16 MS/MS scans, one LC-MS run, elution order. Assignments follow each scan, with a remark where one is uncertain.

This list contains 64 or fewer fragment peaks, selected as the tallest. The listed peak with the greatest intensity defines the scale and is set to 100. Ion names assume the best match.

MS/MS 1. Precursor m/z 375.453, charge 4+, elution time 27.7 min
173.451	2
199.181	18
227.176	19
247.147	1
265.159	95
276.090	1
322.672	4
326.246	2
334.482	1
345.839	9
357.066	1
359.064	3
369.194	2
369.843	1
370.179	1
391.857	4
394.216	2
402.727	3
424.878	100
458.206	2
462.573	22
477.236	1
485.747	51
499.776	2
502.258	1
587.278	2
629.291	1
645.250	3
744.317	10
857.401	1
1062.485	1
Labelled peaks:
m/z 265.159: y4 2+
m/z 322.672: y5 2+
m/z 587.278: y10 2+
m/z 391.857: y10 3+
m/z 424.878: y11 3+
m/z 462.573: y12 3+
m/z 227.176: b2
m/z 326.246: b3
m/z 485.747: b9 2+
m/z 477.236: b9-NH3 2+
m/z 199.181: a2
Peptide: ILVGN[Deamidated]KNDDPERK (prob. 0.45); or ILVGNKN[Deamidated]DDPERK (prob. 0.40)
The peaks do not settle the modification site.
Species: Mus musculus
Neutral mass: 1497.783 Da

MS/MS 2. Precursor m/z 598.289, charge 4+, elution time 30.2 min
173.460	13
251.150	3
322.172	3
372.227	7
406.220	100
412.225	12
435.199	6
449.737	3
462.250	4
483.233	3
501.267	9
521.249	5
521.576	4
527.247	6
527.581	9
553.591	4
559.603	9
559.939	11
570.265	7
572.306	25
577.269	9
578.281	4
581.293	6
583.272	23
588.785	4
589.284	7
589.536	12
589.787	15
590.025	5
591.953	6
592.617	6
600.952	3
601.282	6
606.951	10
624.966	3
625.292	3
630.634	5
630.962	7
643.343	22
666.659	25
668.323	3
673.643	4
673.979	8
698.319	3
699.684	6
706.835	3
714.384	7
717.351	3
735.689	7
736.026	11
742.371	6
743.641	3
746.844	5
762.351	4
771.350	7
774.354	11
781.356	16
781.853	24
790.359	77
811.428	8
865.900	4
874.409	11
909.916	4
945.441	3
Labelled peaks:
m/z 372.227: y4
m/z 501.267: y5
m/z 572.306: y6
m/z 643.343: y7
m/z 322.172: y7 2+
m/z 714.384: y8
m/z 811.428: y9
m/z 406.220: y9 2+
m/z 449.737: y10 2+
m/z 742.371: y16 2+
m/z 735.689: y23 3+
m/z 625.292: b12 2+
m/z 746.844: b15 2+
m/z 790.359: b16 2+
m/z 527.247: b16 3+
m/z 559.603: b17 3+
m/z 874.409: b18 2+
m/z 583.272: b18 3+
m/z 909.916: b19 2+
m/z 606.951: b19 3+
m/z 945.441: b20 2+
m/z 630.634: b20 3+
m/z 673.643: b21 3+
m/z 781.356: b16-H2O 2+
m/z 781.853: b16-NH3 2+
m/z 865.900: b18-NH3 2+
m/z 527.581: b16 3+ isotope
m/z 559.939: b17 3+ isotope
m/z 673.979: b21 3+ isotope
m/z 736.026: y23 3+ isotope
Peptide: ANGQENGHVKVN[Deamidated]GDASPAAAEPGAK (prob. 0.50); or AN[Deamidated]GQENGHVKVNGDASPAAAEPGAK (prob. 0.20); or ANGQEN[Deamidated]GHVKVNGDASPAAAEPGAK (prob. 0.15)
The peaks do not settle the modification site.
Species: Mus musculus
Neutral mass: 2389.127 Da

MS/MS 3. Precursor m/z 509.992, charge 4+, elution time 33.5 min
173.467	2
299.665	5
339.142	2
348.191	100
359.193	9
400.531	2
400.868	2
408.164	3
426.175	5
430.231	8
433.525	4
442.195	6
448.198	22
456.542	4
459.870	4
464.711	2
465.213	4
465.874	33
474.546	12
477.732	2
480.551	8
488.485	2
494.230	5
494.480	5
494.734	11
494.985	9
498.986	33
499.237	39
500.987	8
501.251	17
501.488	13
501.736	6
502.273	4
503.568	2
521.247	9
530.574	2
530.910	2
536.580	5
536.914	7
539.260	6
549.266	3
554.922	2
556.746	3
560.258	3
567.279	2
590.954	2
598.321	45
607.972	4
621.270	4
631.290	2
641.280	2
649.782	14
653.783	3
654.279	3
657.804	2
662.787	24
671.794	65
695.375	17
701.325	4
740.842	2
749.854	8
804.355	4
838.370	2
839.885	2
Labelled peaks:
m/z 359.193: y3
m/z 430.231: y4
m/z 598.321: y6
m/z 299.665: y6 2+
m/z 695.375: y7
m/z 348.191: y7 2+
m/z 400.531: y11 3+
m/z 657.804: y12 2+
m/z 701.325: y13 2+
m/z 749.854: y14 2+
m/z 339.142: b3
m/z 426.175: b4
m/z 539.260: b5
m/z 838.370: b8
m/z 556.746: b10 2+
m/z 621.270: b11 2+
m/z 671.794: b12 2+
m/z 448.198: b12 3+
m/z 480.551: b13 3+
m/z 536.580: b15 3+
m/z 839.885: b16 2+
m/z 560.258: b16 3+
m/z 740.842: y14-H2O 2+
m/z 408.164: b4-H2O
m/z 521.247: b5-H2O
m/z 662.787: b12-H2O 2+
m/z 465.213: int. HETP
m/z 549.266: int. PPAAPD
m/z 400.868: y11 3+ isotope
m/z 536.914: b15 3+ isotope
Peptide: [Carbamyl]-SHASLPSDHHETPPAAPDK (prob. 0.75)
Neutral mass: 2035.939 Da

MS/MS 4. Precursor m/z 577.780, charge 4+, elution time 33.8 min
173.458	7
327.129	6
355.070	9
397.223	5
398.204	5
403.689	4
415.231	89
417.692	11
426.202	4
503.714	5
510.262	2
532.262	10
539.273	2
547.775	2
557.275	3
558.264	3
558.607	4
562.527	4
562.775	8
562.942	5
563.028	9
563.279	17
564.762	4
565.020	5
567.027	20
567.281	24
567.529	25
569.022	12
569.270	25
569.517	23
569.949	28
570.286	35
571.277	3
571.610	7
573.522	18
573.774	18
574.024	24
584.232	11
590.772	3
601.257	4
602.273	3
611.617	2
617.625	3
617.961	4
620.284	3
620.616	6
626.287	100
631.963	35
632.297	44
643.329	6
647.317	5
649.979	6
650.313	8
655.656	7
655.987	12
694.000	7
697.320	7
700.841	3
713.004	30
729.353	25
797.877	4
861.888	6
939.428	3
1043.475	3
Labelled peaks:
m/z 415.231: y4
m/z 643.329: y11 2+
m/z 700.841: y12 2+
m/z 729.353: y13 2+
m/z 797.877: y14 2+
m/z 532.262: y14 3+
m/z 569.949: y15 3+
m/z 655.656: y17 3+
m/z 694.000: y18 3+
m/z 713.004: y19 3+
m/z 601.257: b5
m/z 426.202: b7 2+
m/z 631.963: b16 3+
m/z 397.223: y4-H2O
m/z 398.204: y4-NH3
m/z 570.286: y10-H2O 2+
m/z 327.129: b3-NH3
m/z 584.232: b5-NH3
m/z 697.320: b6-NH3
m/z 417.692: b7-NH3 2+
m/z 503.714: b9-NH3 2+
m/z 573.522: parent-NH3 4+
m/z 573.774: parent-NH3 4+ isotope
m/z 574.024: parent-NH3 4+ 2nd isotope
m/z 632.297: b16 3+ isotope
m/z 655.987: y17 3+ isotope
Peptide: [Carbamyl]-KGDQELHGDQTRIQEDPNGK (prob. 0.20); or K[Carbamyl]GDQELHGDQTRIQEDPNGK (prob. 0.15)
The peaks do not settle the modification site.
Neutral mass: 2307.091 Da

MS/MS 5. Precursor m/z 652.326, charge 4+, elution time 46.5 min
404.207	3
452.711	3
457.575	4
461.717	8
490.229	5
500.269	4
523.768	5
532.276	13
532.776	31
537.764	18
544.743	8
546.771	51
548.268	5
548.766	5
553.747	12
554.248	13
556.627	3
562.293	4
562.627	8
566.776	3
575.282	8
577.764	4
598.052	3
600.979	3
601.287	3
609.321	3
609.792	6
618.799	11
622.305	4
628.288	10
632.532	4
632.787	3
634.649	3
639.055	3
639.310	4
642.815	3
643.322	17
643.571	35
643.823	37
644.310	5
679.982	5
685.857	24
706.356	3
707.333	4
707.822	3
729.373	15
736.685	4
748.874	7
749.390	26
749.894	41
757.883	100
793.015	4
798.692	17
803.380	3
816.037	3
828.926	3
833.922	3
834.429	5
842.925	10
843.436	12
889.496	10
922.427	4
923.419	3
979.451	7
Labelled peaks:
m/z 685.857: y12 2+
m/z 457.575: y12 3+
m/z 729.373: y13 2+
m/z 757.883: y14 2+
m/z 562.293: y16 3+
m/z 706.356: b7
m/z 404.207: b8 2+
m/z 922.427: b9
m/z 461.717: b9 2+
m/z 979.451: b10
m/z 490.229: b10 2+
m/z 546.771: b11 2+
m/z 575.282: b12 2+
m/z 618.799: b13 2+
m/z 748.874: y14-H2O 2+
m/z 834.429: y16-NH3 2+
m/z 452.711: b9-H2O 2+
m/z 537.764: b11-H2O 2+
m/z 609.792: b13-H2O 2+
m/z 923.419: b19-NH3 2+
m/z 562.627: y16 3+ isotope
Peptide: TVHAAPETN[Deamidated]GIGSPEGQSQEAQLRK (prob. 0.80)
Neutral mass: 2605.275 Da

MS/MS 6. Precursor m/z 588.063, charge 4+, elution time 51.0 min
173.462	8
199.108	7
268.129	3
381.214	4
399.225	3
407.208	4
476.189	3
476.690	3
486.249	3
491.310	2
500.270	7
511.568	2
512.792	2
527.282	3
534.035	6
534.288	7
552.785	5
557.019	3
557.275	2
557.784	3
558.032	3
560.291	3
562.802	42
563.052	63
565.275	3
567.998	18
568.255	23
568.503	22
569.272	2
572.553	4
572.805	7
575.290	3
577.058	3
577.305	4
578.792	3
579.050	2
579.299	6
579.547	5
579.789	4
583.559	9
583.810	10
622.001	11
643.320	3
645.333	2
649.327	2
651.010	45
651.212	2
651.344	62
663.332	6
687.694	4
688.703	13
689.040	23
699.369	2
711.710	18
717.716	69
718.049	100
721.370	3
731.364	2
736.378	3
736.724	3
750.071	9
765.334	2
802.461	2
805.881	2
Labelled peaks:
m/z 500.270: y10 2+
m/z 557.784: y11 2+
m/z 663.332: y13 2+
m/z 622.001: y18 3+
m/z 651.010: y19 3+
m/z 688.703: y20 3+
m/z 717.716: y21 3+
m/z 750.071: y22 3+
m/z 562.802: y22 4+
m/z 199.108: b2
m/z 399.225: b4
m/z 512.792: b10 2+
m/z 268.129: b3-H2O
m/z 381.214: b4-H2O
m/z 583.559: parent-H2O 4+
m/z 583.810: parent-NH3 4+
m/z 563.052: y22 4+ isotope
m/z 651.344: y19 3+ isotope
m/z 689.040: y20 3+ isotope
m/z 718.049: y21 3+ isotope
Peptide: TPSISPVRVSPNN[Deamidated]RSASAPASPR (prob. 0.45)
Neutral mass: 2348.223 Da

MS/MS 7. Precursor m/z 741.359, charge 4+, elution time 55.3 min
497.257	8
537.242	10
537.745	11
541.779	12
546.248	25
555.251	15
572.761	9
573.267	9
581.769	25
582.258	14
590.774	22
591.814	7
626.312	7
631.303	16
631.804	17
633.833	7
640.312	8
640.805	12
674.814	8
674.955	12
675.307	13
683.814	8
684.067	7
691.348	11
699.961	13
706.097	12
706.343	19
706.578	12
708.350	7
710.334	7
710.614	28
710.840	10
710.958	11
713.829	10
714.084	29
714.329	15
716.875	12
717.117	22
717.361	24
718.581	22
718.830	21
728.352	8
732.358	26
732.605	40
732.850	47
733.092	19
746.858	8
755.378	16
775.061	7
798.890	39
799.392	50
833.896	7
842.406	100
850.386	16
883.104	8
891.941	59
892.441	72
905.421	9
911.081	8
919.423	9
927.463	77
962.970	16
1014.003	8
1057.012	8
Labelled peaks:
m/z 633.833: y12 2+
m/z 691.348: y13 2+
m/z 755.378: y14 2+
m/z 798.890: y15 2+
m/z 842.406: y16 2+
m/z 891.941: y17 2+
m/z 927.463: y18 2+
m/z 962.970: y19 2+
m/z 1057.012: y21 2+
m/z 775.061: y23 3+
m/z 850.386: b7
m/z 555.251: b10 2+
m/z 590.774: b11 2+
m/z 640.312: b12 2+
m/z 683.814: b13 2+
m/z 746.858: y14-NH3 2+
m/z 833.896: y16-NH3 2+
m/z 546.248: b10-H2O 2+
m/z 541.779: b11-H3PO4 2+
m/z 581.769: b11-H2O 2+
m/z 582.258: b11-NH3 2+
m/z 631.303: b12-H2O 2+
m/z 674.814: b13-H2O 2+
m/z 675.307: b13-NH3 2+
m/z 718.830: b14-NH3 2+
m/z 631.804: b12-H2O 2+ isotope
m/z 799.392: y15 2+ isotope
m/z 892.441: y17 2+ isotope
Peptide: SRSQT[Phospho]PLSTAAVSSQDTASHGAPLDRNK (prob. 0.50); or S[Phospho]RSQTPLSTAAVSSQDTASHGAPLDRNK (prob. 0.25); or SRS[Phospho]QTPLSTAAVSSQDTASHGAPLDRNK (prob. 0.10)
The peaks do not settle the modification site.
Species: Mus musculus
Neutral mass: 2961.407 Da

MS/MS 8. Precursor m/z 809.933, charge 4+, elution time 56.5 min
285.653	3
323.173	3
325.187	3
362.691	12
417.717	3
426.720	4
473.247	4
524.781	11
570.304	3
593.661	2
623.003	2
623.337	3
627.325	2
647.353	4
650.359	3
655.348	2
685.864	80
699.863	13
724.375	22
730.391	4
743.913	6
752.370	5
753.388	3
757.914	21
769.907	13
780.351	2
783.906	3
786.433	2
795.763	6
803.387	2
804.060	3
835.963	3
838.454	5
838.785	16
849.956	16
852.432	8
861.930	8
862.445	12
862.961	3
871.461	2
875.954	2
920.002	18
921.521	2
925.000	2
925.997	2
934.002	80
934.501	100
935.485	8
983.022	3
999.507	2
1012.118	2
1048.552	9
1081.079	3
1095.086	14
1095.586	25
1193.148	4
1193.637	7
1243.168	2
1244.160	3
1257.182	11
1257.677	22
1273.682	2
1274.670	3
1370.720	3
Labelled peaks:
m/z 473.247: y5
m/z 570.304: y6
m/z 285.653: y6 2+
m/z 627.325: y7
m/z 724.375: y8
m/z 362.691: y8 2+
m/z 852.432: y9
m/z 426.720: y9 2+
m/z 1048.552: y11
m/z 524.781: y11 2+
m/z 1273.682: y13
m/z 1370.720: y14
m/z 685.864: y14 2+
m/z 769.907: y16 2+
m/z 875.954: y18 2+
m/z 743.913: b15 2+
m/z 849.956: b17 2+
m/z 934.002: b19 2+
m/z 623.003: b19 3+
m/z 655.348: b20 3+
m/z 1095.086: b22 2+
m/z 730.391: b22 3+
m/z 1193.148: b24 2+
m/z 795.763: b24 3+
m/z 1257.182: b25 2+
m/z 838.454: b25 3+
m/z 417.717: y9-H2O 2+
m/z 925.000: b19-H2O 2+
m/z 323.173: int. PPQ
m/z 325.187: int. QPV
m/z 647.353: int. PPQPVQ
m/z 623.337: b19 3+ isotope
m/z 934.501: b19 2+ isotope
m/z 1095.586: b22 2+ isotope
m/z 1257.677: b25 2+ isotope
Peptide: RANSVQAARPAPAPVPS[Formyl]PAPPQPVQPGPPGGSR (prob. 0.25); or RANS[Formyl]VQAARPAPAPVPSPAPPQPVQPGPPGGSR (prob. 0.10)
The peaks do not settle the modification site.
Neutral mass: 3235.703 Da

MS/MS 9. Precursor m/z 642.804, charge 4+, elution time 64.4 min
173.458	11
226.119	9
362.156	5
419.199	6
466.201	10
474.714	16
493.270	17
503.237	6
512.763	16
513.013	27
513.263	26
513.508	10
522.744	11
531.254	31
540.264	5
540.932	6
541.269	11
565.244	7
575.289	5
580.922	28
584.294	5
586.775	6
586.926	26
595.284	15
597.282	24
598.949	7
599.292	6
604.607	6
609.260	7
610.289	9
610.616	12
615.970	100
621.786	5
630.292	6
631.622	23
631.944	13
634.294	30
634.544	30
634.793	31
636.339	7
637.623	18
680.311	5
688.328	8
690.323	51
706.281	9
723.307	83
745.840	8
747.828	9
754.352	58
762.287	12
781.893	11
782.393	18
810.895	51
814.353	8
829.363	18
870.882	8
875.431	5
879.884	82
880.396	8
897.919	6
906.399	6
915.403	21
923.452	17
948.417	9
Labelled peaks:
m/z 540.264: y9 2+
m/z 597.282: y10 2+
m/z 690.323: y11 2+
m/z 754.352: y12 2+
m/z 503.237: y12 3+
m/z 810.895: y13 2+
m/z 540.932: y13 3+
m/z 923.452: y15 2+
m/z 615.970: y15 3+
m/z 609.260: b5
m/z 723.307: b6
m/z 362.156: b6 2+
m/z 948.417: b8
m/z 474.714: b8 2+
m/z 531.254: b9 2+
m/z 595.284: b10 2+
m/z 688.328: b11 2+
m/z 634.294: y5-NH3
m/z 745.840: y12-NH3 2+
m/z 706.281: b6-NH3
m/z 466.201: b8-NH3 2+
m/z 522.744: b9-NH3 2+
m/z 586.775: b10-NH3 2+
m/z 226.119: int. PQ
Peptide: N[Deamidated]HLDQNPQLQWNTTEPSRTC[Carbamidomethyl]K (prob. 0.65); or NHLDQ[Deamidated]NPQLQWNTTEPSRTC[Carbamidomethyl]K (prob. 0.10); or NHLDQN[Deamidated]PQLQWNTTEPSRTC[Carbamidomethyl]K (prob. 0.10)
The peaks do not settle the modification site.
Species: Mus musculus
Neutral mass: 2567.187 Da

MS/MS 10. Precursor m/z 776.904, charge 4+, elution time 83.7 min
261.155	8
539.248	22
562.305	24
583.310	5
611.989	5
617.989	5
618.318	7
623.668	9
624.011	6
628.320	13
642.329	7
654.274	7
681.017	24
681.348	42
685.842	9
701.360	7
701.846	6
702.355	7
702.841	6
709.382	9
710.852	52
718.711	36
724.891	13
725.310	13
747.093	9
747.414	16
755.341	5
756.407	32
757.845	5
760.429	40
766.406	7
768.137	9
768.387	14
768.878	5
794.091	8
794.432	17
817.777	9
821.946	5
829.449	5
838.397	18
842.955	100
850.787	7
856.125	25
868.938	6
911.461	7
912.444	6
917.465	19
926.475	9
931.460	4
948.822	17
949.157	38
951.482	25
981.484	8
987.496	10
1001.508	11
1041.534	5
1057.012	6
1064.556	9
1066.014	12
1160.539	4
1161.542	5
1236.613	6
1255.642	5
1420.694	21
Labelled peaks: nothing assigned
Peptide: unidentified
Neutral mass: 3103.587 Da

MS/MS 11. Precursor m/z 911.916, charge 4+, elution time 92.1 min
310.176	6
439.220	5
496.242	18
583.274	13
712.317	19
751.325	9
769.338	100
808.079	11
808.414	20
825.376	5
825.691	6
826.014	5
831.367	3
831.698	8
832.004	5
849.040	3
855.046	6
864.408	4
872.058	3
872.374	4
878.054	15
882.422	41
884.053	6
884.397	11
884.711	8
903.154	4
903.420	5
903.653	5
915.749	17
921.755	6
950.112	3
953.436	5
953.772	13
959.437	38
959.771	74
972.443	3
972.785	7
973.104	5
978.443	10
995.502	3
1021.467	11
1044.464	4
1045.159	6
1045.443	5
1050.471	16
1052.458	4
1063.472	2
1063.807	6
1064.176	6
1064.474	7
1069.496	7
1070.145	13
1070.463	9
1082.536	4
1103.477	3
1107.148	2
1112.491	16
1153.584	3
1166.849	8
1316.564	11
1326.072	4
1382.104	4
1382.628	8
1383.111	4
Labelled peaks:
m/z 310.176: y2
m/z 439.220: y3
m/z 496.242: y4
m/z 583.274: y5
m/z 712.317: y6
m/z 769.338: y7
m/z 882.422: y8
m/z 995.502: y9
m/z 1082.536: y10
m/z 1153.584: y11
m/z 878.054: y25 3+
m/z 1052.458: b19 2+
m/z 831.367: b23 3+
m/z 855.046: b24 3+
m/z 884.053: b25 3+
m/z 1382.104: b26 2+
m/z 921.755: b26 3+
m/z 959.437: b27 3+
m/z 978.443: b28 3+
m/z 1021.467: b29 3+
m/z 1050.471: b30 3+
m/z 1069.496: b31 3+
m/z 1112.491: b32 3+
m/z 1166.849: b33 3+
m/z 751.325: y7-H2O
m/z 864.408: y8-H2O
m/z 1316.564: b25-H2O 2+
m/z 831.698: b23 3+ isotope
m/z 959.771: b27 3+ isotope
Peptide: SHLGMFPQN[Deamidated]STSEANRDTETGTEASILGESGEYK (prob. 0.40); or SHLGMFPQNSTSEAN[Deamidated]RDTETGTEASILGESGEYK (prob. 0.40); or SHLGMFPQ[Deamidated]NSTSEANRDTETGTEASILGESGEYK (prob. 0.05)
The peaks do not settle the modification site.
Species: Mus musculus
Neutral mass: 3643.635 Da

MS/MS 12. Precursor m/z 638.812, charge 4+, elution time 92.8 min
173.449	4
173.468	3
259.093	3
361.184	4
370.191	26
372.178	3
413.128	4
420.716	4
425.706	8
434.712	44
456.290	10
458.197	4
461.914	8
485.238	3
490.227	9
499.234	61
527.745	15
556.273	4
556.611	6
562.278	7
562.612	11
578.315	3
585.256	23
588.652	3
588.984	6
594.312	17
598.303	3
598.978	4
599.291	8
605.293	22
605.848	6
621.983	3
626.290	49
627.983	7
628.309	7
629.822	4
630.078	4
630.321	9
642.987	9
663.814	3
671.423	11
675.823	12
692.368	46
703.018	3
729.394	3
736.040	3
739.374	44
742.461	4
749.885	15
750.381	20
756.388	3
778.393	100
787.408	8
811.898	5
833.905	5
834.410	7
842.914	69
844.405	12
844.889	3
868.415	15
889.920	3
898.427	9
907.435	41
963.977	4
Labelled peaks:
m/z 692.368: y12 2+
m/z 461.914: y12 3+
m/z 749.885: y13 2+
m/z 778.393: y14 2+
m/z 842.914: y15 2+
m/z 562.278: y15 3+
m/z 907.435: y16 2+
m/z 605.293: y16 3+
m/z 963.977: y17 2+
m/z 642.987: y17 3+
m/z 458.197: b4
m/z 626.290: b6
m/z 739.374: b7
m/z 370.191: b7 2+
m/z 868.415: b8
m/z 434.712: b8 2+
m/z 499.234: b9 2+
m/z 527.745: b10 2+
m/z 585.256: b11 2+
m/z 833.905: y15-H2O 2+
m/z 898.427: y16-H2O 2+
m/z 361.184: b7-H2O 2+
m/z 425.706: b8-H2O 2+
m/z 490.227: b9-H2O 2+
m/z 259.093: int. EE
m/z 372.178: int. LEE
m/z 562.612: y15 3+ isotope
m/z 750.381: y13 2+ isotope
m/z 834.410: y15-H2O 2+ isotope
Peptide: REN[Deamidated]GPALEEGDPGQEHDITLFVK (prob. 0.85)
PTMs: deamidation on N3
Bond coverage: 7 of 22
Species: Mus musculus
Neutral mass: 2551.219 Da

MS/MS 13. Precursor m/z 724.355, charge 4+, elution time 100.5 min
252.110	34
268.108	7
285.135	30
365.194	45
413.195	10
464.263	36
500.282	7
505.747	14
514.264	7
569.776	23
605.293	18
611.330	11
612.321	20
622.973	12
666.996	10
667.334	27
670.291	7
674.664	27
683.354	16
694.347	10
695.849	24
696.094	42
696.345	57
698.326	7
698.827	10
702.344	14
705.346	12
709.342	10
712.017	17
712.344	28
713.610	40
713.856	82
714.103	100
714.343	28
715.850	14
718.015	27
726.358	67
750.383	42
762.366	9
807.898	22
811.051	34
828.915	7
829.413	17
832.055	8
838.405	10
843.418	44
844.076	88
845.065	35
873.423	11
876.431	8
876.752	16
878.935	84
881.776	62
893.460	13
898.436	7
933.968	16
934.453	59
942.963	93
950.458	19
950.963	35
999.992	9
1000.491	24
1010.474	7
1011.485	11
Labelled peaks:
m/z 750.383: y13 2+
m/z 807.898: y14 2+
m/z 843.418: y15 2+
m/z 878.935: y16 2+
m/z 942.963: y17 2+
m/z 1011.485: y18 2+
m/z 674.664: y18 3+
m/z 811.051: y21 3+
m/z 844.076: y22 3+
m/z 881.776: y23 3+
m/z 252.110: b2
m/z 365.194: b3
m/z 464.263: b4
m/z 611.330: b5
m/z 726.358: b6
m/z 873.423: b7
m/z 505.747: b8 2+
m/z 569.776: b9 2+
m/z 605.293: b10 2+
m/z 698.326: b12 2+
m/z 514.264: y5-H2O
m/z 934.453: y17-NH3 2+
m/z 838.405: b15-H2O 2+
m/z 285.135: int. FH
m/z 413.195: int. FHQ
m/z 698.827: b12 2+ isotope
Peptide: [Carbamyl]-AHIVFDFHQAADGIQEQQRQEQAGK (prob. 0.35)
Neutral mass: 2893.391 Da

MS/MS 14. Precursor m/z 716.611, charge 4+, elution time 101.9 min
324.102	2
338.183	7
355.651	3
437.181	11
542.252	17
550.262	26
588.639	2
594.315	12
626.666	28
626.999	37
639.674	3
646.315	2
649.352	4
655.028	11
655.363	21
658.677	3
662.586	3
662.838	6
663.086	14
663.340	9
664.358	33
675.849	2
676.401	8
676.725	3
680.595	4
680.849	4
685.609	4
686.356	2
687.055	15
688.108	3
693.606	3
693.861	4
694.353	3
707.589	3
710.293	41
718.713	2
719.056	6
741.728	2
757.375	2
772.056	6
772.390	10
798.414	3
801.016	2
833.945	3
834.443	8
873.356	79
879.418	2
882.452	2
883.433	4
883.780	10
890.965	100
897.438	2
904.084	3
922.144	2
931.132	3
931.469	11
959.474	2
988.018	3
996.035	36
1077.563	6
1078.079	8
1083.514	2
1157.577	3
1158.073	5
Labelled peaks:
m/z 338.183: y2
m/z 550.262: y4
m/z 710.293: y5
m/z 355.651: y5 2+
m/z 873.356: y6
m/z 437.181: y6 2+
m/z 542.252: y8 2+
m/z 833.945: b15 2+
m/z 890.965: b16 2+
m/z 594.315: b16 3+
m/z 626.666: b17 3+
m/z 996.035: b18 2+
m/z 664.358: b18 3+
m/z 1077.563: b19 2+
m/z 718.713: b19 3+
m/z 1157.577: b20 2+
m/z 772.056: b20 3+
m/z 882.452: b16-NH3 2+
m/z 324.102: int. YC[Carbamidomethyl]
m/z 626.999: b17 3+ isotope
m/z 772.390: b20 3+ isotope
m/z 1158.073: b20 2+ isotope
Peptide: IIEN[Deamidated]LHDVAYKNALANPLYC[Carbamidomethyl]PDYR (prob. 0.45); or IIENLHDVAYKN[Deamidated]ALANPLYC[Carbamidomethyl]PDYR (prob. 0.35)
The peaks do not settle the modification site.
Neutral mass: 2862.415 Da

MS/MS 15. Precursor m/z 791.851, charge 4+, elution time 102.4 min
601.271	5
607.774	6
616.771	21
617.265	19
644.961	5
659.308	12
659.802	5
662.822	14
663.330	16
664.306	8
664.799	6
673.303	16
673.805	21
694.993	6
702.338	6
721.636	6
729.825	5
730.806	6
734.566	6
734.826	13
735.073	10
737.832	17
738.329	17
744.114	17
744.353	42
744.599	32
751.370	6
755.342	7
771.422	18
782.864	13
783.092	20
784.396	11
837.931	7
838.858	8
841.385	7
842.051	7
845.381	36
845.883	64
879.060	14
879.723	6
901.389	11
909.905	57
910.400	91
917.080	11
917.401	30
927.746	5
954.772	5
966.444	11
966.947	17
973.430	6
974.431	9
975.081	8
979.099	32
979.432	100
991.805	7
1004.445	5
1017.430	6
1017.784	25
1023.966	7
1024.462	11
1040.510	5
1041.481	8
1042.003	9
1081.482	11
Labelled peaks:
m/z 662.822: y10 2+
m/z 744.353: y11 2+
m/z 845.381: y13 2+
m/z 909.905: y14 2+
m/z 966.444: y15 2+
m/z 1023.966: y16 2+
m/z 1081.482: y17 2+
m/z 879.060: y21 3+
m/z 917.401: y22 3+
m/z 979.432: y23 3+
m/z 734.826: y23 4+
m/z 1017.784: y24 3+
m/z 617.265: b10 2+
m/z 673.805: b11 2+
m/z 738.329: b12 2+
m/z 901.389: y14-NH3 2+
m/z 664.799: b11-H2O 2+
m/z 735.073: y23 4+ isotope
m/z 845.883: y13 2+ isotope
m/z 910.400: y14 2+ isotope
m/z 966.947: y15 2+ isotope
m/z 1024.462: y16 2+ isotope
Peptide: LDWDDRTTN[Deamidated]DLEDSYGQEWTYEQRK (prob. 0.45); or LDWDDRTTNDLEDSYGQEWTYEQRK as its M+1 isotope (prob. 0.25)
The extra dalton could be deamidation or an isotope peak.
Neutral mass: 3163.375 Da

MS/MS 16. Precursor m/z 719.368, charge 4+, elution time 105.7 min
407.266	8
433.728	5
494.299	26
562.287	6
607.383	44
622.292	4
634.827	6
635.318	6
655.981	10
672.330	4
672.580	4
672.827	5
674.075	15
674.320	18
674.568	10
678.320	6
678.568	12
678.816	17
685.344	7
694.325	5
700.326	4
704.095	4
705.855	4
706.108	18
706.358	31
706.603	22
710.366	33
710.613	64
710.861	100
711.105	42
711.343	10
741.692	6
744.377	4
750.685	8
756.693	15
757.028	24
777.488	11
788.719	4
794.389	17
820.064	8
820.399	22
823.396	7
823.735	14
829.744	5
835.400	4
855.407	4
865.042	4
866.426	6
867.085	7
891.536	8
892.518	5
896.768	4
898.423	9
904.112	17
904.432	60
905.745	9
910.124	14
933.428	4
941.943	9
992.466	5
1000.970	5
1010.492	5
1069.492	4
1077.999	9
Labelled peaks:
m/z 407.266: y3
m/z 494.299: y4
m/z 607.383: y5
m/z 777.488: y7
m/z 891.536: y8
m/z 835.400: y24 3+
m/z 634.827: b12 2+
m/z 685.344: b13 2+
m/z 898.423: b17 2+
m/z 941.943: b18 2+
m/z 992.466: b19 2+
m/z 1077.999: b21 2+
m/z 756.693: b22 3+
m/z 794.389: b23 3+
m/z 823.396: b24 3+
m/z 910.124: b26 3+
m/z 744.377: y14-H2O 2+
m/z 933.428: b18-NH3 2+
m/z 1069.492: b21-NH3 2+
m/z 757.028: b22 3+ isotope
m/z 823.735: b24 3+ isotope
Peptide: KIEPELEGSS[Formyl]AVTSHDSSTNGLISFIK (prob. 0.15); or KIEPELEGS[Formyl]SAVTSHDSSTNGLISFIK (prob. 0.15)
The peaks do not settle the modification site.
Neutral mass: 2873.443 Da

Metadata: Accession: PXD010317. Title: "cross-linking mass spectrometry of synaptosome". organism=Mus musculus. The peptides result from digestion with trypsin. Acquisition: CID on LTQ Orbitrap Elite.